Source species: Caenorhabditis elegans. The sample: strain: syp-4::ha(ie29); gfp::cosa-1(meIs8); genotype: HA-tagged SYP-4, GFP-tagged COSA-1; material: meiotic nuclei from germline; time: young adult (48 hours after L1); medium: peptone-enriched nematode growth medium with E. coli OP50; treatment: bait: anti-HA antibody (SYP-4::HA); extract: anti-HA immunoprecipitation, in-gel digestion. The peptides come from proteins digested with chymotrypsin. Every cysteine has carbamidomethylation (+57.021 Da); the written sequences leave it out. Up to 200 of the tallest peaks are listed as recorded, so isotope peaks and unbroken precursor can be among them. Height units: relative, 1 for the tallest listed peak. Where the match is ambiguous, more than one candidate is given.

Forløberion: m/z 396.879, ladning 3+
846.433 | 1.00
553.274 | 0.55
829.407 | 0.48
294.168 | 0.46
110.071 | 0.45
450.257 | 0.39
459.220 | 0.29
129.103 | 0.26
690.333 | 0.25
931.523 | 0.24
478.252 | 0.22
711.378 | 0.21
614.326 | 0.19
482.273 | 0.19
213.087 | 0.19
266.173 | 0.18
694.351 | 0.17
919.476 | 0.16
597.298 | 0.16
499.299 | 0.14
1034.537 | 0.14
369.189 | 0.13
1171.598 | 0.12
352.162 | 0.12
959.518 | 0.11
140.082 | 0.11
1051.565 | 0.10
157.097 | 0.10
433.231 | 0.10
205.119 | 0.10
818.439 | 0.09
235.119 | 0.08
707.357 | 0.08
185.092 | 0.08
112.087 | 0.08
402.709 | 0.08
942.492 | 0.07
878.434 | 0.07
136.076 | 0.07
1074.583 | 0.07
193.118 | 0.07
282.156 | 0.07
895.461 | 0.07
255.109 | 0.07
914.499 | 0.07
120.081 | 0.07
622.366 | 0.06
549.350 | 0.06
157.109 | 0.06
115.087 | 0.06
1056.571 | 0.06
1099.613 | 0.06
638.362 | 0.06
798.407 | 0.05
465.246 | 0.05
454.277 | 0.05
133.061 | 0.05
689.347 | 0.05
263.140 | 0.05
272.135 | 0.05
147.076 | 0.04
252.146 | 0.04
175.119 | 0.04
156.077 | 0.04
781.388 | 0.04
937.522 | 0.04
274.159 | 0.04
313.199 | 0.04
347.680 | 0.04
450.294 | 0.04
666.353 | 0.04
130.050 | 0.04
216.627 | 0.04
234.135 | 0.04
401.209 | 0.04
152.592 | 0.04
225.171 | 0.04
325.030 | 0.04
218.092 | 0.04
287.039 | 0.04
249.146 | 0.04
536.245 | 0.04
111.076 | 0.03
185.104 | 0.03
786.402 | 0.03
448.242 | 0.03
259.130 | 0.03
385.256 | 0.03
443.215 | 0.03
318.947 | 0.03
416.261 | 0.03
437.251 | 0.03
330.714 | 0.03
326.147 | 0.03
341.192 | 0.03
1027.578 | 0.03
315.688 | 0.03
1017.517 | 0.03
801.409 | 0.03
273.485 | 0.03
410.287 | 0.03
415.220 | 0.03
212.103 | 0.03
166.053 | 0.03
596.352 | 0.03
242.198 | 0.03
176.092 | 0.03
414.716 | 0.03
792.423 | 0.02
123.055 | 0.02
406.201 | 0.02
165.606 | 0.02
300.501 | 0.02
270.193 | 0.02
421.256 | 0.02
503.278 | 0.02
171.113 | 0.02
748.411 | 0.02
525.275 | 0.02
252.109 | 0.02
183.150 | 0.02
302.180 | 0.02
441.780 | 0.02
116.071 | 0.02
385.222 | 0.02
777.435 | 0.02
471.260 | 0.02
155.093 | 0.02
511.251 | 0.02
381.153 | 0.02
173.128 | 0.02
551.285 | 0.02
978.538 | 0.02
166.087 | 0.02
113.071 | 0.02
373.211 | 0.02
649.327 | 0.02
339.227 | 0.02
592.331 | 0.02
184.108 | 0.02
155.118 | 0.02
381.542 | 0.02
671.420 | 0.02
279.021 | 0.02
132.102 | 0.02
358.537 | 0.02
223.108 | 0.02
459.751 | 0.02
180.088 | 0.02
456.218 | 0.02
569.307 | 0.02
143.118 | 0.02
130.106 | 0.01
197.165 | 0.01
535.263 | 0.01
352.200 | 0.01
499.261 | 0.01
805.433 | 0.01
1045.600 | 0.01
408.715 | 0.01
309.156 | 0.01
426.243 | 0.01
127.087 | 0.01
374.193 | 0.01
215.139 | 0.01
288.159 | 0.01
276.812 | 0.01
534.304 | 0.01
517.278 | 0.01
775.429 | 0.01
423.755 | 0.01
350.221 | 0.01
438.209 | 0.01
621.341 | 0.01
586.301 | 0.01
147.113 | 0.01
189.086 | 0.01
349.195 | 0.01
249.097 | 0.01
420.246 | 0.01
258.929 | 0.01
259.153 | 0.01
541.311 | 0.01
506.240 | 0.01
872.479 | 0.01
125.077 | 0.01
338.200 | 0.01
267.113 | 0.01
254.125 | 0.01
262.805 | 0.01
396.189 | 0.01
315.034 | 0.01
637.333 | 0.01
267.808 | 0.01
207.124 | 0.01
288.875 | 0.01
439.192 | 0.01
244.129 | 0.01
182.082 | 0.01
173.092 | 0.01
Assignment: HRPSPDRLPN, probability 99%
PTMs: none
Formula: C50H81N19O15
Share of listed intensity explained: 58%
Source protein: Mitochondrial prohibitin complex protein 1 (phb-1, Q9BKU4)
Residues: 99-108
Neutral mass: 1187.615 Da
Termini: one end was not made by the enzyme
Order not fixed by the main ion series: none
Peak annotations: 110.07 (H immonium) | 111.08 (H immonium 13C) | 112.09 (R-NH3 immonium) | 133.06 (y1) | 157.10 (internal PS-CO) | 185.09 (internal PS) | 212.10 (y2-H2O) | 213.09 (y2-NH3) | 242.20 (internal RL-CO) | 266.17 (a2) | 270.19 (internal RL) | 272.14 (internal DR) | 288.16 (b5^2+) | 294.17 (b2) | 341.19 (internal RPS) | 347.68 (y6-NH3^2+) | 369.19 (internal PDR) | 373.21 (b3-H2O) | 374.19 (b3-NH3) | 385.22 (internal DRL) | 414.72 (b7-H2O^2+) | 450.26 (a4) | 456.22 (internal SPDR) | 471.26 (b8-H2O^2+) | 478.25 (b4) | 482.27 (y4-NH3) | 499.30 (y4) | 517.28 (y9-H2O^2+) | 553.27 (internal PSPDR) | 597.30 (y5-NH3) | 614.33 (y5) | 666.35 (internal PSPDRL) | 690.33 (b6) | 694.35 (y6-NH3) | 711.38 (y6) | 781.39 (y7-NH3) | 798.41 (y7) | 818.44 (a7) | 829.41 (b7-NH3) | 846.43 (b7) | 878.43 (y8-NH3) | 895.46 (y8) | 931.52 (a8) | 942.49 (b8-NH3) | 959.52 (b8) | 1034.54 (y9-NH3) | 1051.57 (y9) | 1056.57 (b9)